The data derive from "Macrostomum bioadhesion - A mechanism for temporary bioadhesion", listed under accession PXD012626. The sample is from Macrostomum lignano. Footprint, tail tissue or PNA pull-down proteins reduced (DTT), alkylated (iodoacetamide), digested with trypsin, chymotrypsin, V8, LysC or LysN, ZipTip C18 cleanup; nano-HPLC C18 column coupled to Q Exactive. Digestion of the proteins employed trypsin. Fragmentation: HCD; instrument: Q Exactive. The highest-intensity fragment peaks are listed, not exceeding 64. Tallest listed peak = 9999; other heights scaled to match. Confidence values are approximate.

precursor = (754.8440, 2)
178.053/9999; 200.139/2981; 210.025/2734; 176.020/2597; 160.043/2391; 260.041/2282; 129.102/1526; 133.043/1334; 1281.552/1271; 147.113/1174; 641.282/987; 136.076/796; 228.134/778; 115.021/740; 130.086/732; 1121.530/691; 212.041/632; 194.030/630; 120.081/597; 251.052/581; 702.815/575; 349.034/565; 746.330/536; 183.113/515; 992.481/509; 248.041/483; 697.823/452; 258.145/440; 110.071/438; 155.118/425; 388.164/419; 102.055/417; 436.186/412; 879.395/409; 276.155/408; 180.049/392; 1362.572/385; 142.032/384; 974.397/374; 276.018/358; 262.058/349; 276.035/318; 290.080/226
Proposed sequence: NLC[+57.0215]ELERSAC[+57.0215]EK (0.99)
PTMs: carbamidomethylation on C3 and carbamidomethylation on C10
Elemental formula: C59H101N19O23S2
Calculated monoisotopic mass: 1507.6759 Da
Explained intensity: 35%
Backbone bonds with an ion: 8 of 11
Order taken from the database: E6-A9
Peak annotations:
a2+	200.139
y1-H2O+	129.102
immonium C(cam)	133.043
y10+	1281.552
y1+	147.113
y10++	641.282
b2+	228.134
y1-NH3+	130.086
y9+	1121.530
precursor-NH3++	746.330
y8+	992.481
y11++	697.823
y2-H2O+	258.145
b3+	388.164
immonium E	102.055
y3+	436.186
y7+	879.395
y2+	276.155
b11+	1362.572